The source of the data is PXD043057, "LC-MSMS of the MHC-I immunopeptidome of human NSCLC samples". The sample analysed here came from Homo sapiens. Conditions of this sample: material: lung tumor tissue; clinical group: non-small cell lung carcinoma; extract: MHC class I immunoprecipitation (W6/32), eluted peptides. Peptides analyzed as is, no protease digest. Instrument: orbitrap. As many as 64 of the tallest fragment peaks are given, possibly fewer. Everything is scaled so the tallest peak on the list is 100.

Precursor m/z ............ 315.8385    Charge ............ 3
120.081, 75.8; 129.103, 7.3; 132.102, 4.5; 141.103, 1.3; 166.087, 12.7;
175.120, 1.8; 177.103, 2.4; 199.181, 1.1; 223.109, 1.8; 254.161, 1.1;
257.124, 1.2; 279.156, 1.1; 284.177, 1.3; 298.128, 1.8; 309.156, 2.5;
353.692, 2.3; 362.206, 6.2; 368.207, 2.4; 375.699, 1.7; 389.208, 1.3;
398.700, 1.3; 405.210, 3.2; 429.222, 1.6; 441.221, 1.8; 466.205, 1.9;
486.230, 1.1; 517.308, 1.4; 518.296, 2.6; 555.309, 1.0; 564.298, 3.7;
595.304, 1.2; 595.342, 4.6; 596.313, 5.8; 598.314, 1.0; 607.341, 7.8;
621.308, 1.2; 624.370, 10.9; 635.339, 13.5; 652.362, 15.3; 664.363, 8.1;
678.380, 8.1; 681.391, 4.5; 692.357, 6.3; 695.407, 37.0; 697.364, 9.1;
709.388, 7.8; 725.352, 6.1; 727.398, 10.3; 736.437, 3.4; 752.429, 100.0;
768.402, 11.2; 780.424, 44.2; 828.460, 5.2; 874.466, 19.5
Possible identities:
- APRNRGAGF (prob. 0.99)
Molecular formula: C40H64N16O11; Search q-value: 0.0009; Source protein: YTH domain-containing family protein 3 (YTHDF3, Q7Z739); Residues whose order the peaks leave open: N4-R5
Matched peaks:
* 752.43 = a8+
* 120.08 = Imm-F
* 780.42 = b8+
* 874.47 = y8+
* 652.36 = b6+
* 635.34 = b6-NH3+
* 166.09 = y1+
* 624.37 = a6+
* 362.21 = b7++
* 595.34 = b5+
* 368.21 = int PRN
* 353.69 = b7-NH3++
* 223.11 = y2+
* 429.22 = y8-NH3++
* 141.10 = a2+
* 389.21 = y7++
* 621.31 = y6+
* 254.16 = int PR